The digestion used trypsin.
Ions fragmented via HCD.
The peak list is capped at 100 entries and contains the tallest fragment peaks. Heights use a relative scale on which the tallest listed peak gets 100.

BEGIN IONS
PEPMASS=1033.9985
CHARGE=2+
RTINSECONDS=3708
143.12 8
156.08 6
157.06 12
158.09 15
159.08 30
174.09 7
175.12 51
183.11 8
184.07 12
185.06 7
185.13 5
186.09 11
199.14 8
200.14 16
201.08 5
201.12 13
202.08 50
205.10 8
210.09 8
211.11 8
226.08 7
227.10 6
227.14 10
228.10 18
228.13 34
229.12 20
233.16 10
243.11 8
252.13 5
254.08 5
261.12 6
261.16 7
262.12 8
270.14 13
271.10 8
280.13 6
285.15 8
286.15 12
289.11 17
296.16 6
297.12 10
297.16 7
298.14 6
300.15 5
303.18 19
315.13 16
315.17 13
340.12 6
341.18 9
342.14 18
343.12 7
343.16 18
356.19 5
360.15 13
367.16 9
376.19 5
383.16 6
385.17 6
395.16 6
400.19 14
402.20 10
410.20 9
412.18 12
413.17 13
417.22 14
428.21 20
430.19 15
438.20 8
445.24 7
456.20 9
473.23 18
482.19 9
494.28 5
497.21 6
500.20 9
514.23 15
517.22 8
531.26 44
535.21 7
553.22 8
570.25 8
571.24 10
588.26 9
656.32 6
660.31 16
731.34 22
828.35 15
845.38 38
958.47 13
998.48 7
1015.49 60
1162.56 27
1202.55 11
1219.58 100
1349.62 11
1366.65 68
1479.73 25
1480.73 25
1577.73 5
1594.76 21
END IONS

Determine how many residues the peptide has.
Its length is 19 residues.

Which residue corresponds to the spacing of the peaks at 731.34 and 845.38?
That is a gap of 114.04, so it matches asparagine (N) (residue mass 114.04).

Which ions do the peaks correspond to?
175.12 -> y1 | 303.18 -> y2 | 417.22 -> y3 | 531.26 -> y4 | 660.31 -> y5 | 731.34 -> y6 | 845.38 -> y7 | 958.47 -> y8 | 1015.49 -> y9 | 1162.56 -> y10 | 1219.58 -> y11 | 1366.65 -> y12 | 1479.73 -> y13 | 1594.76 -> y14 | 998.48 -> y18 2+ | 159.08 -> b2 | 360.15 -> b4 | 473.23 -> b5 | 588.26 -> b6 | 158.09 -> y1-NH3 | 286.15 -> y2-NH3 | 400.19 -> y3-NH3 | 514.23 -> y4-NH3 | 828.35 -> y7-NH3 | 1202.55 -> y11-NH3 | 1349.62 -> y12-NH3 | 1577.73 -> y14-NH3 | 228.10 -> b3-H2O | 342.14 -> b4-H2O | 343.12 -> b4-NH3 | 570.25 -> b6-H2O | 571.24 -> b6-NH3 | 174.09 -> int(SN-CO) | 184.07 -> int(SN-H2O) | 186.09 -> int(NA) | 200.14 -> int(NL-CO) | 201.12 -> int(LD-CO) | 202.08 -> int(SN) | 205.10 -> int(FG) | 228.13 -> int(NL) | 229.12 -> int(LD) | 233.16 -> int(LF-CO) | 243.11 -> int(NQ) | 261.16 -> int(LF) | 262.12 -> int(GFG) | 271.10 -> int(SSN-H2O) | 285.15 -> int(GIN) | 289.11 -> int(SSN) | 297.12 -> int(NAE-H2O) | 297.16 -> int(SNL-H2O) | 315.13 -> int(NAE) | 315.17 -> int(SNL) | 343.16 -> int(NLD) | 356.19 -> int(GINA) | 376.19 -> int(DLF) | 402.20 -> int(SSNL) | 428.21 -> int(INAE) | 430.19 -> int(SNLD) | 1480.73 -> y13 13C

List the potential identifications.
ASSNLDLFGFGINAENNQR (confident)

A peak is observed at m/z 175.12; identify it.
Assignment for m/z 175.12: y1, i.e. the last residue (R), charge 1+.